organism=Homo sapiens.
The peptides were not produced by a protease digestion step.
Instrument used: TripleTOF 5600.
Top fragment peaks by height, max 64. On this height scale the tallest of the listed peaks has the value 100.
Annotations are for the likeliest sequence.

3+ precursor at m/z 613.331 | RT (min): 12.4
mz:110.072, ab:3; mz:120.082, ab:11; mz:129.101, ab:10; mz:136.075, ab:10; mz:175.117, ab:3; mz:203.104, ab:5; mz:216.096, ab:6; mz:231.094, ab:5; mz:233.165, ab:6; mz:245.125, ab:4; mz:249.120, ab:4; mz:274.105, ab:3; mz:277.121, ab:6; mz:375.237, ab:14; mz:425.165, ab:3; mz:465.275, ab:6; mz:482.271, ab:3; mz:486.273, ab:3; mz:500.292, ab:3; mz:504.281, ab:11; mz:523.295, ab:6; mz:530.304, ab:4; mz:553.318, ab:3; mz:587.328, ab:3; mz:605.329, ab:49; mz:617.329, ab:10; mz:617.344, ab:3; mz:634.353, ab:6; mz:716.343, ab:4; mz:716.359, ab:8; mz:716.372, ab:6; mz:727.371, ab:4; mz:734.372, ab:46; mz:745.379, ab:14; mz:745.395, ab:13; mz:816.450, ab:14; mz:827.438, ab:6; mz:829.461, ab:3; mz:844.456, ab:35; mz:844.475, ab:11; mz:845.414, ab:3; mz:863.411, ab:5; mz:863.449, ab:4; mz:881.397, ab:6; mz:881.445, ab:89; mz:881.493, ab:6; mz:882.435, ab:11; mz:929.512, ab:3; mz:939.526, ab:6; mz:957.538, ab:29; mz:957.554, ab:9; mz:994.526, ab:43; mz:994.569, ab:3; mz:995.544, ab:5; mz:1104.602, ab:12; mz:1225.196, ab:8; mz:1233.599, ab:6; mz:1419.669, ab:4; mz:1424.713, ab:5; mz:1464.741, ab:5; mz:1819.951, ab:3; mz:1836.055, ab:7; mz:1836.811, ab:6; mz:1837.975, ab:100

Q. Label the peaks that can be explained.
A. 175.117 -> y1 +R, 375.237 -> y3 +IS, 504.281 -> y4 +E, 605.329 -> y5 +T, 734.372 -> y6 +E, 881.445 -> y7 +F, 994.526 -> y8 +L, 129.101 -> b2²⁺ +KK, 530.304 -> b5 +SGE, 617.329 -> b6 +S, 745.379 -> b7 +Q, 844.456 -> b8 +V, 957.538 -> b9 +L, 1104.602 -> b10 +F, 245.125 -> y2-NH3, 486.273 -> y4-H2O, 587.328 -> y5-H2O, 716.359 -> y6-H2O, 863.411 -> y7-H2O, 727.371 -> b7-H2O, 827.438 -> b8-NH3, 939.526 -> b9-H2O, 816.450 -> a8, 1837.975 -> precursor, 203.104 -> internal-ET-CO, 216.096 -> internal-SQ, 231.094 -> internal-ET, 249.120 -> internal-FE-CO, 274.105 -> internal-SGE, 277.121 -> internal-FE, 120.082 -> imm(F), 882.435 -> y7 13C, 995.544 -> y8 13C

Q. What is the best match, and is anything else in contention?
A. KKSGESQVLFETEISR, very strong, 99%

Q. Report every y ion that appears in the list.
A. y1, y3, y4, y5, y6, y7 and y8.

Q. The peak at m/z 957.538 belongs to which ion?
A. m/z 957.538, ion b9, the first 9 residues (KKSGESQVL), charge 1+.

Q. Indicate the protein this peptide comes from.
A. Heat shock 70 kDa protein 13 (HSPA13, P48723), residues 352 to 367.